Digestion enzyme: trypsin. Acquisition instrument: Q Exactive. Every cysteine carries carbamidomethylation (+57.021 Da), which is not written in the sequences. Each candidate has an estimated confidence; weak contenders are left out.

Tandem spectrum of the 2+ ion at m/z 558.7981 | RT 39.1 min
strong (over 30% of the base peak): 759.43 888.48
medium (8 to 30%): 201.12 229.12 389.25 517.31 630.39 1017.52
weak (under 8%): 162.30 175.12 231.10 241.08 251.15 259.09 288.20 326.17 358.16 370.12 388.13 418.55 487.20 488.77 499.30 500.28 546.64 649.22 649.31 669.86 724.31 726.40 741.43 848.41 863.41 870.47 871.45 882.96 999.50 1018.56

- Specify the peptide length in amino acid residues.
  9 residues in total.

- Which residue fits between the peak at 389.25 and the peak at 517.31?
  It works out to 128.06, which fits glutamine (Q) (residue mass 128.06).

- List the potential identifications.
  VEEEIQTLR (prob. 95%)

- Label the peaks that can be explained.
  y1 175.12 | y2 288.20 | y3 389.25 | y4 517.31 | y5 630.39 | y6 759.43 | y7 888.48 | y8 1017.52 | b2 229.12 | b3 358.16 | b4 487.20 | y4-H2O 499.30 | y4-NH3 500.28 | y6-H2O 741.43 | y7-H2O 870.47 | y7-NH3 871.45 | y8-H2O 999.50 | a2 201.12 | int. EE-CO 231.10 | int. EE-H2O 241.08 | int. EE 259.09 | int. EEE-H2O 370.12 | int. EEE 388.13